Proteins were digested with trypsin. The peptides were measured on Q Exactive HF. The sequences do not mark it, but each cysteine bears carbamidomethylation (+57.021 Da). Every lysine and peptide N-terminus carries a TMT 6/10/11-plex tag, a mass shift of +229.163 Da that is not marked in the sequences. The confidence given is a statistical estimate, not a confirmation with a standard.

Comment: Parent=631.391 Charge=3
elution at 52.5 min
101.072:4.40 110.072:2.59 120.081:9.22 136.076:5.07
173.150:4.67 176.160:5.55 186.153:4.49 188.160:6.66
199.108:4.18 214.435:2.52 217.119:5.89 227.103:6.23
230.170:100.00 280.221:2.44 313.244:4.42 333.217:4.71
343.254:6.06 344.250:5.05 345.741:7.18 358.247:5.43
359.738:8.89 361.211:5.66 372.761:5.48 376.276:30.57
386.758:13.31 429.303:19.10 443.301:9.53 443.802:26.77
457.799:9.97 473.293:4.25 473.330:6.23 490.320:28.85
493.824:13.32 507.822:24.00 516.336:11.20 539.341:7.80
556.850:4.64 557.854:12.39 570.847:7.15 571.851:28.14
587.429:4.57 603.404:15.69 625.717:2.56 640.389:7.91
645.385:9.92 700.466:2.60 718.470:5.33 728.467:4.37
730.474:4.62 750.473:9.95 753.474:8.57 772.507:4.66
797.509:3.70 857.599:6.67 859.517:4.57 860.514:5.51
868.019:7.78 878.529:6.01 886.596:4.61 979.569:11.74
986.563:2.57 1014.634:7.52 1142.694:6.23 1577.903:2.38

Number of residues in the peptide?
Its length is 10 residues.

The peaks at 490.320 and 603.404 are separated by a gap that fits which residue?
The step is 113.084; leucine or isoleucine (L/I) has residue mass 113.084 and matches it.

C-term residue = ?
Lysine, written K.

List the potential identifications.
KQGLEQFINK
Estimated confidence: 0.99

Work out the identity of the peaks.
- imm. Q, 101.072
- imm. F, 120.081
- tag ion, 230.170
- b2++, 358.247
- y1+, 376.276
- b3++, 386.758
- b4++, 443.301
- y2-NH3+, 473.293
- y2+, 490.320
- b5++, 507.822
- b6++, 571.851
- b1+, 587.429
- y3+, 603.404
- p-NH3+++, 625.717
- b7++, 645.385
- y4+, 750.473
- b3+, 772.507
- y5+, 878.529
- b5+, 1014.634
- b6+, 1142.694

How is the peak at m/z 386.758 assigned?
The peak at m/z 386.758 belongs to b3++, i.e. the first 3 residues (KQG), charge 2+.

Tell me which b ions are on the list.
b1, b2, b3, b4, b5, b6 and b7.

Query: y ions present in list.
y1, y2, y3, y4 and y5.

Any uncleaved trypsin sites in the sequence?
The number of missed sites is 1: after K1.